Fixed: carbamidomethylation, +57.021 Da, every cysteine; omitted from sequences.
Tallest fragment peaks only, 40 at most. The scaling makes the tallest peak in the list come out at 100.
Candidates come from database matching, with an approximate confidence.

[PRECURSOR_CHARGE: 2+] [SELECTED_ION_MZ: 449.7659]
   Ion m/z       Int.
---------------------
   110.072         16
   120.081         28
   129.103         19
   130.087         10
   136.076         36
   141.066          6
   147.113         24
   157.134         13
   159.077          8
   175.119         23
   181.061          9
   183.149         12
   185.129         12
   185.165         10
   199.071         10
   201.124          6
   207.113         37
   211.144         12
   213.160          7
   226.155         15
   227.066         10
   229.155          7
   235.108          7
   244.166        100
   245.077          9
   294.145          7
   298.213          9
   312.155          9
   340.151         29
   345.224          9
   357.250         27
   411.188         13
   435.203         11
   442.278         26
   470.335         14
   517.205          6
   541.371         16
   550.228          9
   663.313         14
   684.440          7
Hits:
1. EDLAILPK	0.99
Modifications: none; Elemental formula: C41H71N9O13; Theoretical neutral mass: 897.5171 Da; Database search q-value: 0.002
Fragment ions: 244.166: y2; 340.151: b3-H2O; 357.250: y3; 147.113: y1; 129.103: y1-H2O; 541.371: y5; 226.155: y2-H2O; 470.335: y4; 411.188: b4-H2O; 227.066: b2-H2O; 130.087: y1-NH3; 245.077: b2; 298.213: LAI internal

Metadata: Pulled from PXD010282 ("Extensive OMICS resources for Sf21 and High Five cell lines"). Organisms in this study: Spodoptera frugiperda and Trichoplusia ni. Peptides were generated by digestion with trypsin. The peak lists were processed by MaxQuant, which moves fragments of known charge to their 1+ m/z.